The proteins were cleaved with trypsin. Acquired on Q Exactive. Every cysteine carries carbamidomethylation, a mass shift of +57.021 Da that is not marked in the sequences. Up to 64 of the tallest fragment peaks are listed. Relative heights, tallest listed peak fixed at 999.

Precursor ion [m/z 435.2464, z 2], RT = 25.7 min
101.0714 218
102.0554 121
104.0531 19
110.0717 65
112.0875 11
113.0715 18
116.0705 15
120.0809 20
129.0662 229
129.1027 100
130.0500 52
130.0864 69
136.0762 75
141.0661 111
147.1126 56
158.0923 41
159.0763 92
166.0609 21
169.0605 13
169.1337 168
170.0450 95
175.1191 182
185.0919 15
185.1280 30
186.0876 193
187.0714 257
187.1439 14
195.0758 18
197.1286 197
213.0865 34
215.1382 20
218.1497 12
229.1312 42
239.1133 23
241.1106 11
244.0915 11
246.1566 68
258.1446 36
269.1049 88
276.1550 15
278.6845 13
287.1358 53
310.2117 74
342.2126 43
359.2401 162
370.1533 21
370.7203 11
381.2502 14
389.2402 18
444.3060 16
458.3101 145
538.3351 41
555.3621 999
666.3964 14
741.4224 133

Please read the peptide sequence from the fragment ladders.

Precursor m/z 435.2464 at 2+ works out to 868.478 Da neutral mass.

Take water plus a proton (19.018) as the start and read the y series from the C-terminus:
y1 175.1191: +156.1013 = R
y2 246.1566: +71.0375 = A
y3 359.2401: +113.0835 = L/I
y4 458.3101: +99.0700 = V
y5 555.3621: +97.0520 = P
y? 741.4224: +186.0603 = a gap that fits W, or A + D, or E + G (order open)
How far from the last y ion to MH+? 128.06 = a gap that fits Q, or A + G (order open)

b series, reading in from the N-terminus, initial value a proton (1.007):
b? 129.0662: +128.0589 = a gap that fits Q, or A + G (order open)
b? 186.0876: +57.0214 = G

From b 186.0876, y 555.3621 and the neutral mass: 129.04 = E

Putting the steps together: {128.0589}GEPVLAR. This is not a full sequence. I and L are not distinguished.

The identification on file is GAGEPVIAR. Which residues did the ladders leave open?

128.0589: GA, 128.059 by calculation
The peptide's calculated mass is 868.477 Da.

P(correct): 99%
Peak assignments: y1 +R at 175.12; y2 +A at 246.16; y3 +I at 359.24; y4 +V at 458.31; y5 +P at 555.36; y7 +GE at 741.42; b2 +GA at 129.07; b3 +G at 186.09; y2-NH3 at 229.13; y3-NH3 at 342.21; y5-NH3 at 538.34; y6-H2O at 666.40; a2 at 101.07; a3 at 158.09; internal GE-CO at 159.08; internal GE-H2O at 169.06; internal PV-CO at 169.13; internal IA at 185.13; internal GE at 187.07; internal PV at 197.13; internal PVI at 310.21; internal PVIA at 381.25; E immonium at 102.06; R-NH3 immonium at 112.09